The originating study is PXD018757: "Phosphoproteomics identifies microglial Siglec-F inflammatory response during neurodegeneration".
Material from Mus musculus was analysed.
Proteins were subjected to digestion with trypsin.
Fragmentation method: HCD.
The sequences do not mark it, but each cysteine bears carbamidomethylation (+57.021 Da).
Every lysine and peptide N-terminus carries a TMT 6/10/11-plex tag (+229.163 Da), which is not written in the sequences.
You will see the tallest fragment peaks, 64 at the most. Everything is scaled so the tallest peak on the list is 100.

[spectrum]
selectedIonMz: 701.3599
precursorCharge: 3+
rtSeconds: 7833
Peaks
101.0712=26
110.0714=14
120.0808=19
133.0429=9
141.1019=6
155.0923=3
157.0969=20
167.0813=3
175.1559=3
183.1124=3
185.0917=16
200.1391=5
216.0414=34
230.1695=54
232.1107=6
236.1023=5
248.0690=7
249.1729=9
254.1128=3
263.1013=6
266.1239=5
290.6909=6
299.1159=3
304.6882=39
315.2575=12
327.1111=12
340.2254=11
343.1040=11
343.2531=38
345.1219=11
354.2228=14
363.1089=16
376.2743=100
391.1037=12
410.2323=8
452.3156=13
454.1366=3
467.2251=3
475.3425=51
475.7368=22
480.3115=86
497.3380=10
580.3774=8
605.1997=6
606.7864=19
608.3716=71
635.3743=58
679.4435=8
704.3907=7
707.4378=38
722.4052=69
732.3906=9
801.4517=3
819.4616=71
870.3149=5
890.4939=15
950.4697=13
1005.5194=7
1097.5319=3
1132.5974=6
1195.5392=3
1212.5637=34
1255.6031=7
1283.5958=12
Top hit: LHQVY(+79.97)FDAPSCVK
Est. probability: 99%
Modifications: phosphorylation on Y5
Chemical formula: C87[13C]8H147N20[15N]2O27PS
Theoretical neutral mass: 2101.0473 Da
Explained intensity: 92%
Protein match: Synaptophysin (Syp, Q62277)
Position in protein: 77-89
Residues the ladder does not order: none
Peak identities: y1 = 376.2743 | y2 = 475.3425 | y3 = 635.3743 | y4 = 722.4052 | y5 = 819.4616 | y5++ = 410.2323 | y6 = 890.4939 | y7 = 1005.5194 | b1 = 343.2531 | b2 = 480.3115 | b3 = 608.3716 | b3++ = 304.6882 | b4 = 707.4378 | b4++ = 354.2228 | b5 = 950.4697 | b5++ = 475.7368 | b6 = 1097.5319 | b7 = 1212.5637 | b7++ = 606.7864 | b8 = 1283.5958 | y4-H2O = 704.3907 | y5-H2O = 801.4517 | b5-NH3++ = 467.2251 | b7-NH3 = 1195.5392 | a1 = 315.2575 | a2 = 452.3156 | a3 = 580.3774 | a4 = 679.4435 | a8 = 1255.6031 | PS-CO internal = 157.0969 | PS-H2O internal = 167.0813 | PS internal = 185.0917 | SC internal = 248.0690 | FD internal = 263.1013 | HQ internal = 266.1239 | PSC-H2O internal = 327.1111 | VY(+79.97) internal = 343.1040 | PSC internal = 345.1219 | Y(+79.97)F-CO internal = 363.1089 | Y(+79.97)F internal = 391.1037 | VY(+79.97)FD internal = 605.1997 | Imm-Q = 101.0712 | Imm-H = 110.0714 | Imm-F = 120.0808 | Imm-C(cam) = 133.0429 | Imm-Y(ph) = 216.0414 | tag ion = 230.1695